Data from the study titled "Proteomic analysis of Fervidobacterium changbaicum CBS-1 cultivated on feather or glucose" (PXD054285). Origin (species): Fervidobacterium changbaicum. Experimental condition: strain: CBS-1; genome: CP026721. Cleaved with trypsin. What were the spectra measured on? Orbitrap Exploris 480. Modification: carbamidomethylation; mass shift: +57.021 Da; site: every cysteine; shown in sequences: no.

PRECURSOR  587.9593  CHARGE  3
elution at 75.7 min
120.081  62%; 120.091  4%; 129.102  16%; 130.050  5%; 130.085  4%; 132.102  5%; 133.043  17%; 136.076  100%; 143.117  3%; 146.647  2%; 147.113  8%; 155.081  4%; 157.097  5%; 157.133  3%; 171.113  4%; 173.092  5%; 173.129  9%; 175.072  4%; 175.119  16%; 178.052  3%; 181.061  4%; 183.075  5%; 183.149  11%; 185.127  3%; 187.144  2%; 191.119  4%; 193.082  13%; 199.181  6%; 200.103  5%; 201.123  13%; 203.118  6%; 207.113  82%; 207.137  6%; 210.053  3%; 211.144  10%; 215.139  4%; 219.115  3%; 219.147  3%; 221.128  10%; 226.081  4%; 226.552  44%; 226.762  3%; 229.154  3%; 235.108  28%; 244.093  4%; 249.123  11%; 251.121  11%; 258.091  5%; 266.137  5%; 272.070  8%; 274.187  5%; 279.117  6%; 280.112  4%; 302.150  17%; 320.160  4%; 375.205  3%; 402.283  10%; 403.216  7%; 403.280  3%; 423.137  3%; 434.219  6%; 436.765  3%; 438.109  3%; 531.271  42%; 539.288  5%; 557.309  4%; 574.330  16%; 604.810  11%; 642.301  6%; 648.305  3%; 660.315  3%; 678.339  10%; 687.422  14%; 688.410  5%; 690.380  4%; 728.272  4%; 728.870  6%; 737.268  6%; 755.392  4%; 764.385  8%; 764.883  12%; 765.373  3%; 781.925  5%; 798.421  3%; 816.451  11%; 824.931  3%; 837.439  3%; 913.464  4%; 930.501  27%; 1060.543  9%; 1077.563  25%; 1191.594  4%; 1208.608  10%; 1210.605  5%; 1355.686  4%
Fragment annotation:
ion	m/z
y1+ +K	147.113
y3+ +RV	402.283
y5+ +GD	574.330
y6+ +L	687.422
y7+ +E	816.451
y8+ +N	930.501
y9+ +F	1077.563
y9++	539.288
y10+ +M	1208.608
y10++	604.810
y11+ +F	1355.686
y11++	678.339
y12++ +T	728.870
y13++ +A	764.385
b2+ +AY	235.108
y1-H2O+	129.102
y1-NH3+	130.085
y2-NH3+	229.154
y5-NH3+	557.309
y8-NH3+	913.464
y9-NH3+	1060.543
y10-NH3+	1191.594
a2+	207.113
LG-CO internal	143.117
AT-H2O internal	155.081
LG internal	171.113
AT internal	173.092
TF-CO internal	221.128
NE-H2O internal	226.081
NE internal	244.093
TF internal	249.123
FM-CO internal	251.121
FM internal	279.117
ATF-H2O internal	302.150
ATF internal	320.160
F immonium	120.081
Y immonium	136.076
y13++ M+1	764.883
Potential peptides: {"AYATFMFNELGDRVK": "99%"}
Mods: none
Chemical formula: C80H120N20O23S
Theoretical neutral mass: 1760.8556 Da
Explained intensity: 60%
Cleavages seen: 11 of 14
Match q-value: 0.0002
Protein match: Beta-glucosidase (CBS1_08175, A0ABX5QTI7)
Location: 145-159
Observed mass: 1760.856 Da